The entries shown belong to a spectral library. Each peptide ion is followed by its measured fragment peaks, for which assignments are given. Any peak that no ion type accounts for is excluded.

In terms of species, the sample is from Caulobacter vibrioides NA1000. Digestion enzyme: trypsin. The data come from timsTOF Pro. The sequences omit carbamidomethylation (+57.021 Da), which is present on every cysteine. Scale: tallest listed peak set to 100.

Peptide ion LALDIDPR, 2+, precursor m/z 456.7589
255.141, 2 [y2-NH3];
272.168, 100 [y2];
300.152, 4 [int. ALD];
344.142, 6 [int. DID];
370.171, 4 [y3-NH3];
385.243, 7 [a4];
387.199, 8 [y3];
413.237, 10 [b4];
500.282, 3 [y4];
526.326, 4 [b5];
598.283, 3 [y5-NH3];
615.310, 43 [y5];
711.365, 3 [y6-NH3];
728.387, 49 [y6];
781.429, 2 [y7-H2O];
799.426, 24 [y7]
Match confidence: confident